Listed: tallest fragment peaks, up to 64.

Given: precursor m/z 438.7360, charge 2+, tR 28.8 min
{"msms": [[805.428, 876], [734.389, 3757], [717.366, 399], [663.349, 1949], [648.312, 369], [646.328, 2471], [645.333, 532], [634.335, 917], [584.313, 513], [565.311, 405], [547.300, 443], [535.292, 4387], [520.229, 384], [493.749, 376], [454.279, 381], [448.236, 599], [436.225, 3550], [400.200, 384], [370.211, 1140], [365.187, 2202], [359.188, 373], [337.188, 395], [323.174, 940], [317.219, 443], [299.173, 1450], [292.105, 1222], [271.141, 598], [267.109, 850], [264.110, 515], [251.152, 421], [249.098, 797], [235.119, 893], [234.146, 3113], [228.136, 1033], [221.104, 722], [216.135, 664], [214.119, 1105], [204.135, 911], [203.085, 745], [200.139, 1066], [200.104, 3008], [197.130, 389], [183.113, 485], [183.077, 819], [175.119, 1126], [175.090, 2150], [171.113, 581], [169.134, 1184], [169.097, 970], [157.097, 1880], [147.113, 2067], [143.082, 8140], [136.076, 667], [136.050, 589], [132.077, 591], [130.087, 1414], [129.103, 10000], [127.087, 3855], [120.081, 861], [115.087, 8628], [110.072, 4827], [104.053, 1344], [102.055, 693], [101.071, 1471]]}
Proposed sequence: AAAQVAMSK, probability 99%
Mass error: +4.5 ppm
Share of listed intensity explained: 69%
Order not fixed by the main ion series: none
What each peak is:
mz,ion
101.071,Imm-Q
104.053,Imm-M
115.087,a(2)
129.103,y(1)-H2O
130.087,y(1)-NH3
143.082,b(2)
147.113,y(1)
171.113,int. VA
175.090,int. AM-CO
200.104,int. AQ
200.139,int. QV-CO
203.085,int. AM
214.119,b(3)
216.135,y(2)-H2O
228.136,int. QV
234.146,y(2)
271.141,int. AAQ
299.173,int. AQV
323.174,y(6)-H2O 2+
359.188,y(7)-NH3 2+
365.187,y(3)
370.211,int. AAQV
436.225,y(4)
535.292,y(5)
646.328,y(6)-NH3
663.349,y(6)
717.366,y(7)-NH3
734.389,y(7)
805.428,y(8)

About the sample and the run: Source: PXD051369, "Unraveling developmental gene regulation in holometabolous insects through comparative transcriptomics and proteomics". The sample analysed here came from Bombyx mori. Recorded for this sample: material: whole animal; time: pupa, day 3 post-pupation; stage: pupa. The peptides result from digestion with trypsin. Fragmentation was carried out by HCD, with Orbitrap Exploris 480 as the instrument.